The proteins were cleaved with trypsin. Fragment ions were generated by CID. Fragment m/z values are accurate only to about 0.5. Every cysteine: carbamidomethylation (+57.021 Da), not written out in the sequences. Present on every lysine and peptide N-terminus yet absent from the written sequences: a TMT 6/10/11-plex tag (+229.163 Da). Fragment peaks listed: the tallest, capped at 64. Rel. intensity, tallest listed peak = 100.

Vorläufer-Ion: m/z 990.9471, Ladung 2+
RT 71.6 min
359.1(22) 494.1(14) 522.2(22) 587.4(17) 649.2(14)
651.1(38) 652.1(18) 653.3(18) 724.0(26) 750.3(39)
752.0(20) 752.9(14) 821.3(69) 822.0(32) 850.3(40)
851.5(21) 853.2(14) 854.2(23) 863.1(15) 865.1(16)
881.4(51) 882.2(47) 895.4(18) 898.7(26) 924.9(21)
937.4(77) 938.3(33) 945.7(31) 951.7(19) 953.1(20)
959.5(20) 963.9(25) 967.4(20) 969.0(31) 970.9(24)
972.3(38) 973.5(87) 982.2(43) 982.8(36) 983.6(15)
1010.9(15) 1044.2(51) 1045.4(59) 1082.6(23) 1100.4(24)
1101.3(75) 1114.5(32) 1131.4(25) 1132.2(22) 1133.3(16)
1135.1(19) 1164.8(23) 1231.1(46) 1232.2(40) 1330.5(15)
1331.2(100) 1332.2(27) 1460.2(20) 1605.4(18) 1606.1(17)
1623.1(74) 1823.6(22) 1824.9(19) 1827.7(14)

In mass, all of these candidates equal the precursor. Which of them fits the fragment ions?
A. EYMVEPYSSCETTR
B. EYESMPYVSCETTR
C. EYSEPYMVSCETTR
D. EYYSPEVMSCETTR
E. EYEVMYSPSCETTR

Candidate E: EYEVMYSPSCETTR.

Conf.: secure
Peak labels: y(7) = 850.3, y(8) = 937.4, y(9) = 1100.4, y(10) = 1231.1, y(11) = 1330.5, b(1) = 359.1, b(2) = 522.2, b(3) = 651.1, b(4) = 750.3, b(5) = 881.4, b(6) = 1044.2, b(7) = 1131.4, y(5)-NH3 = 649.2, a(2) = 494.1, a(5) = 853.2, precursor-H2O++ = 982.2, precursor-NH3++ = 982.8, b(3) M+1 = 652.1, y(8) M+1 = 938.3, y(10) M+1 = 1232.2